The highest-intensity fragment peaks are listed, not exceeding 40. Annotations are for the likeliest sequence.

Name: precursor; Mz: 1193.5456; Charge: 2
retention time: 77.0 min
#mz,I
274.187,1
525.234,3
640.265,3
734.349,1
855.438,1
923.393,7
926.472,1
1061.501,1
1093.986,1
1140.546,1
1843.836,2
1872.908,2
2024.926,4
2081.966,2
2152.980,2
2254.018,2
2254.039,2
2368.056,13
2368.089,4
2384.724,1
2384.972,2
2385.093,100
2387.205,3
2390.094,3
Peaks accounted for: {"525.23": "y5", "640.27": "y6", "855.44": "b8", "923.39": "y8", "926.47": "b9", "1093.99": "y21^2+", "1843.84": "b18-18", "2024.93": "b19", "2081.97": "b20", "2152.98": "b21", "2254.04": "b22"}
Best candidate: QAVADALWAAHNGGTPWDYGATN
ID confidence: very likely
Modified residues: none | Elemental formula: C106H148N30O34 | Calculated mass: 2385.0774 Da | Error: -0.3 ppm | Backbone bonds with an ion: 10 of 22 | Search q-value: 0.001

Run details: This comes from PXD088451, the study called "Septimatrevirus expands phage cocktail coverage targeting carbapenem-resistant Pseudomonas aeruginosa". The enzyme used for digestion was trypsin. The data come from timsTOF HT.